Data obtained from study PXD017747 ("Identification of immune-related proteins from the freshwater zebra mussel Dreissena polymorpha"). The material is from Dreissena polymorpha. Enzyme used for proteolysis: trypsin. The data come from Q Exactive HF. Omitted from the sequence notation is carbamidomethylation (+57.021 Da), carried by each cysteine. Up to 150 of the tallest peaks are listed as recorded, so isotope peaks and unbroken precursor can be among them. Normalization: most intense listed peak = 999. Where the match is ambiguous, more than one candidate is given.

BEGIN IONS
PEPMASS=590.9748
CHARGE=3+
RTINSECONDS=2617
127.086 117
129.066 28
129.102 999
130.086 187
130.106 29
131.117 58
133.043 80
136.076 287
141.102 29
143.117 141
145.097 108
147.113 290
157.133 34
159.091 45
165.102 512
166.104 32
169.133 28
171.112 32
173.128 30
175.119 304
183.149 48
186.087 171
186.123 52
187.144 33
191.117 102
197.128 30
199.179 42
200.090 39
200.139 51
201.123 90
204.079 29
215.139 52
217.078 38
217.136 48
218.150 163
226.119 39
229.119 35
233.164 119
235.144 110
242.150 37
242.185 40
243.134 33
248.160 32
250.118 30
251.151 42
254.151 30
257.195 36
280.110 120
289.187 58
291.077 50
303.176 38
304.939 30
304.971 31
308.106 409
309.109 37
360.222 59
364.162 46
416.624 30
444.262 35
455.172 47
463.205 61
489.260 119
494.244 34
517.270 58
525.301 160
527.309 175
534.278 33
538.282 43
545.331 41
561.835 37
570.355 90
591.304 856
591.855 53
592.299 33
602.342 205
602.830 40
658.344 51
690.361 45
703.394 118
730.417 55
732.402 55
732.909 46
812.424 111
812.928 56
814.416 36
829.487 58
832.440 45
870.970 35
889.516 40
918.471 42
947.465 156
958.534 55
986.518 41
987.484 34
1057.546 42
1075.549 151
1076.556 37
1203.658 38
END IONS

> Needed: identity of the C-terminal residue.
Lysine, i.e. K.

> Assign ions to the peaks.
147.113 y1 +K, 218.150 y2 +A, 289.187 y3 +A, 145.097 y3^2, 360.222 y4 +A, 489.260 y5 +E, 602.342 y6 +L, 703.394 y7 +T, 832.440 y8 +E, 947.465 y9 +D, 1075.549 y10 +K, 538.282 y10^2, 1203.658 y11 +K, 732.402 y13^2 +FI, 812.424 y14^2 +C, 308.106 b2 +FC, 455.172 b3 +F, 129.102 y1-18, 130.086 y1-17, 200.139 y2-18, 201.123 y2-17, 814.416 y8-18, 1057.546 y10-18, 280.110 a2, 133.043 C(cam) immonium, 130.106 y1-18+i, 309.109 b2+i, 732.909 y13^2+i, 812.928 y14^2+i, 1076.556 y10+i

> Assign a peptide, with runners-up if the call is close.
1. FCFIKKDETLEAAAK, near certain, 99%

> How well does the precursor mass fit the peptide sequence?
The m/z should be 590.9747 in theory, so the error is +0.2 ppm.

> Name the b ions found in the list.
b2 and b3.

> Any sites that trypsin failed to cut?
Yes, 2; the enzyme did not cut after K5 and K6.